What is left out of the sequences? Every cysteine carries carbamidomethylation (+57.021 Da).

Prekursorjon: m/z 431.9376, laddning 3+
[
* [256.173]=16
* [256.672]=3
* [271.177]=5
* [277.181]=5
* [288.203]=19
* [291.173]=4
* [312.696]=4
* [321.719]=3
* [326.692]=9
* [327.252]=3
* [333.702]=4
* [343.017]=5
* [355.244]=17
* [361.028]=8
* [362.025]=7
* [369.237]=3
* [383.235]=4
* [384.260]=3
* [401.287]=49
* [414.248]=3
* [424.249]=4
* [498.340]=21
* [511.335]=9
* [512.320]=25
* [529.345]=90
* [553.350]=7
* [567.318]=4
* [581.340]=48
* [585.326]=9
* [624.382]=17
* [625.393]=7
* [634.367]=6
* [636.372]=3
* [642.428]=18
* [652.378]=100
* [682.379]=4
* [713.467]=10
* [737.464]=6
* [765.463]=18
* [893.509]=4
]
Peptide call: VRVPEALQLLR
Match probability: 0.99
Chemical formula: C58H104N18O15; Precursor mass error: -1.5 ppm; Bond coverage: 7 of 10; Protein's organism: Myxococcus xanthus; Observed mass: 1292.791 Da; Order not fixed by the main ion series: V1-R2, P4-E5, L10-R11
Annotation:
[
* [256.173]=16 = b2
* [256.672]=3 = unknown
* [271.177]=5 = y2-NH3
* [277.181]=5 = unknown
* [288.203]=19 = y2
* [291.173]=4 = b5++
* [312.696]=4 = unknown
* [321.719]=3 = y5++
* [326.692]=9 = b6++
* [327.252]=3 = a3
* [333.702]=4 = unknown
* [343.017]=5 = unknown
* [355.244]=17 = b3
* [361.028]=8 = unknown
* [362.025]=7 = unknown
* [369.237]=3 = unknown
* [383.235]=4 = b7++
* [384.260]=3 = y3-NH3
* [401.287]=49 = y3
* [414.248]=3 = unknown
* [424.249]=4 = unknown
* [498.340]=21 = unknown
* [511.335]=9 = y4-H2O
* [512.320]=25 = y4-NH3
* [529.345]=90 = y4
* [553.350]=7 = a5
* [567.318]=4 = unknown
* [581.340]=48 = b5
* [585.326]=9 = unknown
* [624.382]=17 = a6
* [625.393]=7 = unknown
* [634.367]=6 = b6-H2O
* [636.372]=3 = unknown
* [642.428]=18 = y5
* [652.378]=100 = b6
* [682.379]=4 = unknown
* [713.467]=10 = y6
* [737.464]=6 = a7
* [765.463]=18 = b7
* [893.509]=4 = unknown
]

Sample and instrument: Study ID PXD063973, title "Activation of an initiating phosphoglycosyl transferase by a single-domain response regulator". organism=Myxococcus xanthus DK 1622. The sample: strain: DK1622 background; material: cells. Proteolytic enzyme: trypsin. Fragmentation was carried out by HCD, with Orbitrap Exploris 480 as the instrument.